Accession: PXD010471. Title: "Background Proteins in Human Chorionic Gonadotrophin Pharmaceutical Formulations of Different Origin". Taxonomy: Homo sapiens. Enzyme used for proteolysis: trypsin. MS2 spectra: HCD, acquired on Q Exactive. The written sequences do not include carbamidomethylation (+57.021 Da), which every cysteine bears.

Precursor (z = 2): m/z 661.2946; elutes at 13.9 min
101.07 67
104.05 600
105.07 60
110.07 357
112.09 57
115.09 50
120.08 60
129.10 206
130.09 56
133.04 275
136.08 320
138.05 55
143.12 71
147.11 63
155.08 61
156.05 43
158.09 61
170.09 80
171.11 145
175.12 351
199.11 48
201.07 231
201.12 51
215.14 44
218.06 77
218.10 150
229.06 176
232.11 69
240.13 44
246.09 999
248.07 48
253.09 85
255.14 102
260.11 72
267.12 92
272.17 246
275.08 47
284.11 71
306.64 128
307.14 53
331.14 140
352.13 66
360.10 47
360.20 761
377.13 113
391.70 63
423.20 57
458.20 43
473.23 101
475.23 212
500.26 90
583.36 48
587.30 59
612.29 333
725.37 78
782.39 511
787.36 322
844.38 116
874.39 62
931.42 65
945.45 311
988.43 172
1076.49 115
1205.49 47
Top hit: MNMYGLHDGQR
Certainty: 99%
Mods: none | Formula: C54H84N18O17S2 | Error: +3.3 ppm | Source protein: Tenascin-X (TNXB, P22105) | Protein's organism: Homo sapiens
Peaks accounted for: [(175.12, "y(1)"), (360.20, "y(3)"), (475.23, "y(4)"), (612.29, "y(5)"), (306.64, "y(5)++"), (725.37, "y(6)"), (782.39, "y(7)"), (391.70, "y(7)++"), (945.45, "y(8)"), (473.23, "y(8)++"), (1076.49, "y(9)"), (246.09, "b(2)"), (377.13, "b(3)"), (158.09, "y(1)-NH3"), (458.20, "y(4)-NH3"), (229.06, "b(2)-NH3"), (360.10, "b(3)-NH3"), (218.10, "a(2)"), (143.12, "internal GL-CO"), (171.11, "internal GL"), (253.09, "internal HD"), (352.13, "internal MYG"), (423.20, "internal GLHD"), (101.07, "Imm-Q"), (104.05, "Imm-M"), (110.07, "Imm-H"), (112.09, "Imm-R-NH3"), (136.08, "Imm-Y")]